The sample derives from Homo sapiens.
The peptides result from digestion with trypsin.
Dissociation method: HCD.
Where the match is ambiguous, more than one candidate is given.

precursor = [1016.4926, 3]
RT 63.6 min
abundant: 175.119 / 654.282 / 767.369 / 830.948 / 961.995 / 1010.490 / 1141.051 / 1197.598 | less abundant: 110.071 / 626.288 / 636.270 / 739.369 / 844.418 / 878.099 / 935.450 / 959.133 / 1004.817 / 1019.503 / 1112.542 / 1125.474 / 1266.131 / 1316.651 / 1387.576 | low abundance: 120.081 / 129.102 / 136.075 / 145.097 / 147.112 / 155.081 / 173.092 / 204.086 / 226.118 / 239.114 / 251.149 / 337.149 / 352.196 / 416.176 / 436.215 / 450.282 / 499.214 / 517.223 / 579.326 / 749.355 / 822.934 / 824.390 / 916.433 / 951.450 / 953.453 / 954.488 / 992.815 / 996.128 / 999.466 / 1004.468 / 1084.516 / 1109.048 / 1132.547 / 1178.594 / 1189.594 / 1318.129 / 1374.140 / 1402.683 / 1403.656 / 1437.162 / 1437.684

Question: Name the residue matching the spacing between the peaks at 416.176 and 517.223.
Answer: The interval measures 101.047 and matches threonine (T), residue mass 101.048.

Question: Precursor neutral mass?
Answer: The value is 3046.456 Da, the product of (m/z − 1.00728) and 3.

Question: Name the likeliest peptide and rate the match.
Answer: ATAGDTHLGGEDFDNRLVSHFVEEFKR (confident, 99%)

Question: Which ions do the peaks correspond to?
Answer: y19++ (1141.051) | y13++ (830.948) | y1 (175.119) | y20++ (1197.598) | p-H2O+++ (1010.490) | b8 (767.369) | b7 (654.282) | y15++ (961.995) | y25+++ (959.133) | y21++ (1266.131) | b14 (1387.576) | y18++ (1112.542) | a8 (739.369) | a7 (626.288) | b18++ (935.450) | b7-H2O (636.270) | y22++ (1316.651) | b12 (1125.474) | immonium H (110.071) | y16++ (1019.503) | y4 (579.326) | b3-H2O (226.118) | y26+++ (992.815) | internal TH (239.114) | y3 (450.282) | a2 (145.097) | y9 (1178.594) | b2 (173.092) | y19-NH3++ (1132.547) | b2-H2O (155.081) | b8-H2O (749.355) | y24++ (1402.683) | b9 (824.390) | b26++ (1437.162) | b5 (416.176) | internal HL (251.149) | internal THL (352.196) | b6 (517.223) | immonium F (120.081) | b6-H2O (499.214)